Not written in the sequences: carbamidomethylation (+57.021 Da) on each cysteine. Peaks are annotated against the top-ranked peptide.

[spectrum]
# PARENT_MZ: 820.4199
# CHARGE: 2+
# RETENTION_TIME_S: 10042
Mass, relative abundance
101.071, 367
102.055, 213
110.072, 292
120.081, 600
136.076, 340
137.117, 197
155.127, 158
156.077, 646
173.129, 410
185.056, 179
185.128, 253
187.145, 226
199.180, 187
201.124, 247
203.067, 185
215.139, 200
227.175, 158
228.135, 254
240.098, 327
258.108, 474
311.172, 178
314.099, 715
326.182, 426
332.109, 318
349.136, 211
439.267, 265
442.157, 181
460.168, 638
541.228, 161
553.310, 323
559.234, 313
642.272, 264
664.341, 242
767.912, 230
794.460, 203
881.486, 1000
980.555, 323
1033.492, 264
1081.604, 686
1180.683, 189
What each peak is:
| m/z | ion |
|---|---|
| 101.071 | immonium Q |
| 102.055 | immonium E |
| 110.072 | immonium H |
| 156.077 | y1 |
| 173.129 | int VT-CO |
| 185.056 | b2-H2O |
| 201.124 | int VT |
| 203.067 | b2 |
| 228.135 | int QV |
| 240.098 | int EQ-H2O |
| 258.108 | int EQ |
| 314.099 | b3-H2O |
| 326.182 | y3 |
| 332.109 | b3 |
| 439.267 | y4 |
| 442.157 | b4-H2O |
| 460.168 | b4 |
| 541.228 | b5-H2O |
| 553.310 | y5 |
| 559.234 | b5 |
| 642.272 | b6-H2O |
| 664.341 | y6-NH3 |
| 794.460 | y7 |
| 881.486 | y8 |
| 980.555 | y9 |
| 1081.604 | y10 |
Peptide candidates:
- DSEQVTVSLQNLGIH, 0.99
Elemental formula: C69H114N20O26 | Precursor mass error: +2.4 ppm | Matched intensity: 74% | Bond coverage: 11 of 14 | Protein: ATP-dependent DNA helicase Q1 (RECQL, P46063) | Position in protein: 326-340 | Protein's organism: Homo sapiens | Neutral mass: 1638.825 Da | Order taken from the database: D1-S2, L9-Q10, G13-I14

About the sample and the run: Organism of origin: Homo sapiens. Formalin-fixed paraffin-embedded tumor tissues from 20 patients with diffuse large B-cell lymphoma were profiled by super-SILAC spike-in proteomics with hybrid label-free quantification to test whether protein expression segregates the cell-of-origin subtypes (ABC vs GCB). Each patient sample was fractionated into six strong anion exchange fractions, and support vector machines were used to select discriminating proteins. The sample: material: formalin-fixed paraffin-embedded tumor tissue; clinical group: diffuse large B-cell lymphoma; mixed: patient tumor and super-SILAC cell line standard; extract: tryptic peptides, strong anion exchange fractionation. Acquired with HCD fragmentation.